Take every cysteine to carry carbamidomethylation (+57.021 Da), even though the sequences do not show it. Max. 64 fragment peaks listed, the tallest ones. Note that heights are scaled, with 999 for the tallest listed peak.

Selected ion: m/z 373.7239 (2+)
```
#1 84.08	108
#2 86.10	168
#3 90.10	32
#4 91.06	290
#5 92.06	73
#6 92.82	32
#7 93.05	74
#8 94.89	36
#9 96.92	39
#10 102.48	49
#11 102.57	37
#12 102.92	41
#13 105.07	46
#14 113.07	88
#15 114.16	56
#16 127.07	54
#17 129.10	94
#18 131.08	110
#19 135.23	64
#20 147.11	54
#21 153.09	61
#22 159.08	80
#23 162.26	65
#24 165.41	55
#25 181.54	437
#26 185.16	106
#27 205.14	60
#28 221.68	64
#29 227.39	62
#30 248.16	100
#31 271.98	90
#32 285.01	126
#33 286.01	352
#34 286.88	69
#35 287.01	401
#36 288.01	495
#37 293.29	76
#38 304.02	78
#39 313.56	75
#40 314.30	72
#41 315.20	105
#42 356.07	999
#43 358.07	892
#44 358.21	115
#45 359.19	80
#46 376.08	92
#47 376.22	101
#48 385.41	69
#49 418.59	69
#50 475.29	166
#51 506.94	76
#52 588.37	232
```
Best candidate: GTLVQTK
Estimated confidence: 99%
Calculated mass: 745.4334 Da
Cleavages seen: 5 of 6
Precursor neutral mass: 745.433 Da
Order not fixed by the main ion series: G1-T2
Labelled peaks: 84.08 imm. K-NH3, 86.10 imm. L/I, 129.10 y1-H2O, 131.08 a2, 147.11 y1, 159.08 b2, 248.16 y2, 358.21 y3-H2O, 359.19 y3-NH3, 376.22 y3, 475.29 y4, 588.37 y5

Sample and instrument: Species of origin: Homo sapiens. Experimental condition: strain: JVM2; material: nuclear protein extract; genotype: BioID2 only (control); treatment: doxycycline 0.1 ug/mL and biotin 50 uM; time: 24 h; extract: streptavidin pull-down of biotinylated proteins. Digestion enzyme: trypsin. The instrument was Orbitrap Fusion Lumos, and the fragmentation method was HCD.